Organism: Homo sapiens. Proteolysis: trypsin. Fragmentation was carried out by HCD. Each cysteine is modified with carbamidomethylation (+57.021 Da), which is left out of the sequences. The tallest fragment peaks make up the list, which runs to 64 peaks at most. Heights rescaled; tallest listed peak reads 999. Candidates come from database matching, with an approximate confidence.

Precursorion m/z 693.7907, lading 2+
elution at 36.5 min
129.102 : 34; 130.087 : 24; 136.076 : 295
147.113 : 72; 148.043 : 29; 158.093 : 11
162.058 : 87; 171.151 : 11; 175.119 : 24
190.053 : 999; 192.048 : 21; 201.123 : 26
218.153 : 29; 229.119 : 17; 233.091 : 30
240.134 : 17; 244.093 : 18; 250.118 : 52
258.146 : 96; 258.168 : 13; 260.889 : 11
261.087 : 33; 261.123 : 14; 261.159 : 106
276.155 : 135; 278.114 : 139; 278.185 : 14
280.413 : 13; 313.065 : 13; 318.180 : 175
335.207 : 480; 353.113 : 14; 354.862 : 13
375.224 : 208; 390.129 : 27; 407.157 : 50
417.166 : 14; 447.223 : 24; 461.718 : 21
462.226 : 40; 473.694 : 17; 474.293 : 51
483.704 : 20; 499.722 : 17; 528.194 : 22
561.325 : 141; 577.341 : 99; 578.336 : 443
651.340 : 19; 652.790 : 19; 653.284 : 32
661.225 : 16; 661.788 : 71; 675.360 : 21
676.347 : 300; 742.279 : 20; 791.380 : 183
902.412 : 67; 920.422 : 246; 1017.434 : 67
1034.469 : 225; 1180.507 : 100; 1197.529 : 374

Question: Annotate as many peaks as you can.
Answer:
  147.113 y1 +K
  276.155 y2 +E
  375.224 y3 +V
  474.293 y4 +V
  561.325 y5 +S
  676.347 y6 +D
  791.380 y7 +D
  920.422 y8 +E
  1034.469 y9 +N
  1197.529 y10 +Y
  190.053 b1 +[Acetyl]-M[Oxidation]
  353.113 b2 +Y
  129.102 y1-H2O
  130.087 y1-NH3
  258.146 y2-H2O
  902.412 y8-H2O
  1017.434 y9-NH3
  1180.507 y10-NH3
  162.058 a1
  661.788 precursor-CH4SO^2+
  201.123 int VE-CO
  229.119 int VE
  244.093 int NE
  250.118 int YN-CO
  278.114 int YN
  407.157 int YNE
  136.076 immonium Y

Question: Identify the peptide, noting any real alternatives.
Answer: [Acetyl]-M[Oxidation]YNEDDSVVEK
How sure: 0.99